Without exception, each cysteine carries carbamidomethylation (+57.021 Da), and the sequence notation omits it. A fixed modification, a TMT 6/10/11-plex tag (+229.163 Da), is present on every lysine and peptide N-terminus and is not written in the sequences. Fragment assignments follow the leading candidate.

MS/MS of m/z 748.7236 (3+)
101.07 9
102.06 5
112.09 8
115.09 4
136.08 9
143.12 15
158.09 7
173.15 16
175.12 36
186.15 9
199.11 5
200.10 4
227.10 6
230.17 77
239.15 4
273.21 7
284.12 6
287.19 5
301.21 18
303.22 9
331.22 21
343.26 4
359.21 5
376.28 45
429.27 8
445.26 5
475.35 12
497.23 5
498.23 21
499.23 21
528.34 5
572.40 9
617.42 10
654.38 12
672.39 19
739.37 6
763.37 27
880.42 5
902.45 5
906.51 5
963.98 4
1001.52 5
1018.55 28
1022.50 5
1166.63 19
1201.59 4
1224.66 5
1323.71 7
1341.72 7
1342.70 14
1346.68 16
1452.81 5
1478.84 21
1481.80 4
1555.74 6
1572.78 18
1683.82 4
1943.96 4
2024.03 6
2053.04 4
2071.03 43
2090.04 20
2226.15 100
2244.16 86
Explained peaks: no assignments
Peptide candidates: unidentified
Neutral mass: 2243.149 Da

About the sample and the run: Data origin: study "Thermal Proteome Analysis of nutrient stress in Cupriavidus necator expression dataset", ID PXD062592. The sample analysed here came from Cupriavidus necator H16. Digested with trypsin. The experiment used Q Exactive as its mass spectrometer. Peaks come from MaxQuant's processed lists, in which most multiply charged fragments are given as 1+.